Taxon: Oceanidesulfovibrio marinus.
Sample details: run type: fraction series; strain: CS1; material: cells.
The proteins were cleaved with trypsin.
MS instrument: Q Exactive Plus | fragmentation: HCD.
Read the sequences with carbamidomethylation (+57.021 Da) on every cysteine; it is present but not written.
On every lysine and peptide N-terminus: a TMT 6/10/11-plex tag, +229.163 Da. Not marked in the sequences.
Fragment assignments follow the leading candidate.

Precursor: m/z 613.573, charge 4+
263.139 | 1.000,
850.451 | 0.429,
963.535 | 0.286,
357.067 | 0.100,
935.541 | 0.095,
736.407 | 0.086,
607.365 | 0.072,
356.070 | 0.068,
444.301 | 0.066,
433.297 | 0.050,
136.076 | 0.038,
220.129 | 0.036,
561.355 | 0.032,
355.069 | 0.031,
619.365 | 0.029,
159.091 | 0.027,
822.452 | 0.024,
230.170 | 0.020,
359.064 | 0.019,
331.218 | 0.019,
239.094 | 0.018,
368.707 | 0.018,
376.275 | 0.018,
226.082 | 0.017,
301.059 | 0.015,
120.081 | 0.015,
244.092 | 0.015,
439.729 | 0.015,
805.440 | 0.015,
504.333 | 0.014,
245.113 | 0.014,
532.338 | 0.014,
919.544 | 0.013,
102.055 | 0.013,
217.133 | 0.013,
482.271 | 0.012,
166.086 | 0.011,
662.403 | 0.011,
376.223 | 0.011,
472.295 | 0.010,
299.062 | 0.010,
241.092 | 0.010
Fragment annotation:
376.275 y1
433.297 y2
504.333 y3
561.355 y4
662.403 y5
472.295 b2
619.365 b3
805.440 b4
444.301 a2
102.055 imm(E)
120.081 imm(F)
136.076 imm(Y)
159.091 imm(W)
230.170 whole tag
Match: LEFWSSGSTTMYGLTGAGK (90%)
Calculated mass: 2450.2557 Da
Share of listed intensity explained: 13%
Protein's organism: Oceanidesulfovibrio marinus
Precursor neutral mass: 2450.263 Da